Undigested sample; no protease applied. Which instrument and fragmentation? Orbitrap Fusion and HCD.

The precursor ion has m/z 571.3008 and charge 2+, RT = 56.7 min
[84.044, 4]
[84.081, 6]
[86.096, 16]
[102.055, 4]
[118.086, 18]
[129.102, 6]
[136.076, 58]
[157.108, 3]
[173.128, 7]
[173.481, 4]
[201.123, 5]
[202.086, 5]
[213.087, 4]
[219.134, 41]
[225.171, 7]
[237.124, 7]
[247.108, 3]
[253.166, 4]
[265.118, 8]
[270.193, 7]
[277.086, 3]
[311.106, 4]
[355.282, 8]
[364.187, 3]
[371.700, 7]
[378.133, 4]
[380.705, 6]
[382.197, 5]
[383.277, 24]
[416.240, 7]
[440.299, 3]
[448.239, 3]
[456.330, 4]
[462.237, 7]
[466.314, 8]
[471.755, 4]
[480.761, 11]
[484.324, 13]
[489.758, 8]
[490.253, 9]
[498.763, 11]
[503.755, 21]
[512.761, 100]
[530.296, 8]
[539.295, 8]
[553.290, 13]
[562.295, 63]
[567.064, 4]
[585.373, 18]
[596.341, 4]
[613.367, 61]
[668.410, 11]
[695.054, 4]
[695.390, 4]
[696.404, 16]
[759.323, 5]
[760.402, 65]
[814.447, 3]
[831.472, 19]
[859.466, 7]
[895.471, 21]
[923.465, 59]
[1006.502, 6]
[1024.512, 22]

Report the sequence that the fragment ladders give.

Taking the precursor at m/z 571.3008 with its charge of 2+, we get a neutral mass of 1140.587 Da.

y-ion series, C-terminus onward, starting at 19.018 (water plus a proton):
y1 118.086: +99.068 = V
y2 219.134: +101.048 = T
y3 382.197: +163.063 = Y
y 759.323: +377.126 = an unresolved gap
From the final y ion to the whole peptide (MH+): 382.27 = an unresolved gap

b series, read from the N-terminus, starting from a proton (1.007):
b2 270.193: +269.186 = a gap (could be L/I + R, in either order)
b3 383.277: +113.084 = L/I
b4 484.324: +101.047 = T
b5 613.367: +129.043 = E
b6 760.402: +147.035 = M(+15.99)
b7 923.465: +163.063 = Y
b8 1024.512: +101.047 = T
Mass difference, last b ion to MH+ minus H2O: 99.07 = V

These steps get as far as {269.186}LTEM(ox)YTV, leaving the gaps open. Leu and Ile weigh the same, so both are written L.

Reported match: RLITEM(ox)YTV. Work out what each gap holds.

The gap of 269.186 is RL, calculated 269.185.
The whole peptide comes to 1140.585 Da, against 1140.587 measured.

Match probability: 99%
Matched peaks: 118.086 (y1), 219.134 (y2), 382.197 (y3), 759.323 (y6), 270.193 (b2), 383.277 (b3), 484.324 (b4), 613.367 (b5), 760.402 (b6), 380.705 (b6(2+)), 923.465 (b7), 462.237 (b7(2+)), 1024.512 (b8), 512.761 (b8(2+)), 201.123 (y2-18), 364.187 (y3-18), 253.166 (b2-17), 466.314 (b4-18), 596.341 (b5-17), 696.404 (b6-64), 371.700 (b6-18(2+)), 859.466 (b7-64), 1006.502 (b8-18), 503.755 (b8-18(2+)), 355.282 (a3), 456.330 (a4), 585.373 (a5), 895.471 (a7), 562.295 (p-18(2+)), 237.124 (int. YT-28), 247.108 (int. YT-18), 265.118 (int. YT), 277.086 (int. EM(ox)), 311.106 (int. M(ox)Y), 378.133 (int. TEM(ox)), 84.044 (imm. E-18), 86.096 (imm. L/I), 102.055 (imm. E), 136.076 (imm. Y)